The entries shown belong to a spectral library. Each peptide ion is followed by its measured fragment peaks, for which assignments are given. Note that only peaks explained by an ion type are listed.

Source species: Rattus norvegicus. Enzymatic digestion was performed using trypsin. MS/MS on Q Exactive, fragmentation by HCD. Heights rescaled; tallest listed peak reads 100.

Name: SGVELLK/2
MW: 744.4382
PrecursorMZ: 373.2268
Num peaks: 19
145.061 45 b2+
147.113 100 y1+
157.097 23 GV internal
199.181 28 LL-CO internal
201.124 11 VE-CO internal
215.140 18 EL-CO internal
227.176 8 LL internal
229.119 20 VE internal
242.186 11 y2-H2O+
243.135 30 EL internal
244.130 16 b3+
260.197 54 y2+
286.139 22 GVE internal
342.202 21 VEL internal
399.224 18 GVEL internal
484.311 21 y4-H2O+
502.324 70 y4+
601.390 35 y5+
658.415 44 y6+
How sure: 95%

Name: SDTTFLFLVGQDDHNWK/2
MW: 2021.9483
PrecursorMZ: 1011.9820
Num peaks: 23
203.067 13 b2+
233.166 11 FL-CO internal
261.159 17 FL internal
286.104 11 b3-H2O+
304.115 12 b3+
387.151 36 b4-H2O+
534.218 32 b5-H2O+
552.228 20 b5+
584.293 29 y4+
647.303 19 b6-H2O+
665.314 20 b6+
699.318 18 y5+
794.376 15 b7-H2O+
812.387 15 b7+
814.340 14 y6+
981.418 11 y8-H2O+
982.404 14 y8-NH3+
999.427 100 y8+
1098.494 63 y9+
1191.603 13 b11-H2O+
1211.581 56 y10+
1358.647 62 y11+
1471.731 29 y12+
How sure: 99%

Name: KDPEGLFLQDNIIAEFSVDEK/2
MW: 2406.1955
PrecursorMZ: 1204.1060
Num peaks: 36
147.113 18 y1+
227.102 22 b2-NH3+
244.129 33 b2+
258.145 43 y2-H2O+
276.155 69 y2+
284.124 29 PEG internal
391.182 69 y3+
397.208 35 PEGL internal
470.224 31 b4+
490.251 31 y4+
544.276 25 PEGLF internal
577.282 76 y5+
640.329 47 b6+
657.361 17 PEGLFL internal
724.350 71 y6+
787.397 44 b7+
853.393 50 y7+
924.429 100 y8+
1028.539 27 b9+
1037.513 57 y9+
1082.545 52 y19++
1143.566 34 b10+
1150.592 17 y10+
1195.594 24 precursor-NH3++
1264.635 44 y11+
1370.690 35 b12+
1379.665 45 y12+
1483.777 35 b13+
1490.698 24 y13-NH3+
1507.726 48 y13+
1554.816 19 b14+
1620.809 65 y14+
1683.859 21 b15+
1767.880 54 y15+
1830.939 14 b16+
1937.991 24 y17+
How sure: 99%

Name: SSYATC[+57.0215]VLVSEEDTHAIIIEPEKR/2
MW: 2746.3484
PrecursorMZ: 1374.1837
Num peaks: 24
175.119 49 y1+
303.213 32 y2+
409.172 10 b4+
529.310 100 y4+
652.236 11 b6-H2O+
658.354 53 y5+
751.303 14 b7-H2O+
769.319 18 b7+
771.441 40 y6+
864.382 13 b8-H2O+
882.393 15 b8+
884.520 49 y7+
963.463 17 b9-H2O+
997.602 17 y8+
1068.660 16 y9+
1205.690 15 y10+
1206.704 21 y10+ isotope
1306.743 30 y11+
1307.750 38 y11+ isotope
1365.680 14 precursor-NH3++
1550.821 14 y13+
1750.764 19 b16+
1766.909 54 y15+
2219.082 11 b20+
How sure: 99%